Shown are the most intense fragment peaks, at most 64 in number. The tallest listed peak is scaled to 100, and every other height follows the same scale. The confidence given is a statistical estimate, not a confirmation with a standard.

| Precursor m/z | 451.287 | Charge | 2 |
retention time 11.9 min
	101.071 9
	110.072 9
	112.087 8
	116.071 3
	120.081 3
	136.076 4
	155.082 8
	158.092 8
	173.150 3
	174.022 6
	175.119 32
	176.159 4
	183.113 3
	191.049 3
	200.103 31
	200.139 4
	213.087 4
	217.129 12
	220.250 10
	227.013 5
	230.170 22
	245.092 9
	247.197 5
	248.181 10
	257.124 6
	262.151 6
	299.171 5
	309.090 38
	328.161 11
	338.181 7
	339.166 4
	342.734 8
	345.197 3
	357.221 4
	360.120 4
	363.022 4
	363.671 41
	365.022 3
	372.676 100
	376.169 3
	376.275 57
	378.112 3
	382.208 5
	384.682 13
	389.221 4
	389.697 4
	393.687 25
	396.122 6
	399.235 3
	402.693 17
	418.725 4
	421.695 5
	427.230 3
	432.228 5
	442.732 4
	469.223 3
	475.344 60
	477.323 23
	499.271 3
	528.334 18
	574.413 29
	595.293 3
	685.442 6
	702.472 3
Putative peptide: AGAQVVK(+229.16)
Conf.: 90%
Competing matches: none
Modifications: a TMT 6/10/11-plex tag on K7; Elemental formula: C37[13C]4H73N10[15N]O11; Monoisotopic mass: 900.5596 Da; Matched intensity: 32%; Cleavages seen: 4 of 6; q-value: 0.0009; Measured neutral mass: 900.559 Da
Peak annotations: 376.275 y1, 475.344 y2, 574.413 y3, 702.472 y4, 200.103 b3, 328.161 b4, 427.230 b5, 685.442 y4-NH3, 101.071 a2, 399.235 a5, 257.124 GAQ internal, 299.171 AQV internal, 230.170 cleaved tag

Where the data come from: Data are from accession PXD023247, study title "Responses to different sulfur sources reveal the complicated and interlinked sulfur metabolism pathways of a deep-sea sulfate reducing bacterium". Sampled organism(s): Oceanidesulfovibrio marinus. Conditions of this sample: run type: fraction series; strain: CS1; material: cells. Enzyme: trypsin. Fragmentation: HCD; instrument: Q Exactive Plus.